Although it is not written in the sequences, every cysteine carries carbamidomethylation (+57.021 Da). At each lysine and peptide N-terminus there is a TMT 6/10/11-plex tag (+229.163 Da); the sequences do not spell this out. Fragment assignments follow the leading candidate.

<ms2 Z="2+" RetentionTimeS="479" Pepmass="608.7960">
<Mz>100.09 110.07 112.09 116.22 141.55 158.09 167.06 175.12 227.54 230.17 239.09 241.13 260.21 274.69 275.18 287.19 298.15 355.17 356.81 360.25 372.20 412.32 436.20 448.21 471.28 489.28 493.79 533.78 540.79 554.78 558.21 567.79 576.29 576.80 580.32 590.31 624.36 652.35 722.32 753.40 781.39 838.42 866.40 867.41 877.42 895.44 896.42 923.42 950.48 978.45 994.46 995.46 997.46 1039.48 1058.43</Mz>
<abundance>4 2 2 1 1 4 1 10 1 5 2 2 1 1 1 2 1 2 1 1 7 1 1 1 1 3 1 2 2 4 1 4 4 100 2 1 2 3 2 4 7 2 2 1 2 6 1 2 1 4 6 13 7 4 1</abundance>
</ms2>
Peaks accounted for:
  175.12 y1
  436.20 y4
  287.19 b1
  489.28 b3
  652.35 b4
  781.39 b5
  838.42 b6
  895.44 b7
  158.09 y1-NH3
  372.20 y4-CH4SO
  866.40 y8-CH4SO
  471.28 b3-H2O
  877.42 b7-H2O
  360.25 a2
  624.36 a4
  753.40 a5
  576.80 precursor-CH4SO²⁺
  112.09 imm(R-NH3)
  230.17 intact tag
Shortlist:
* GTTYEGGM[Oxidation]R (99%)
Modified residues: oxidation on M8
Chemical formula: C47[13C]4H82N13[15N]O18S
Share of listed intensity explained: 64%
Cleavages seen: 7 of 8
Organism: Gallus gallus
Neutral mass: 1215.577 Da

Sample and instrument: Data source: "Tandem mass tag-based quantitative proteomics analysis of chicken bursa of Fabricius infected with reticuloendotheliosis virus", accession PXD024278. The sample comes from Gallus gallus. Sample conditions: strain: specific-pathogen-free chicken; material: bursa of Fabricius; fraction: 8. The protease used was trypsin. The instrument was Q Exactive Plus, and the fragmentation method was HCD.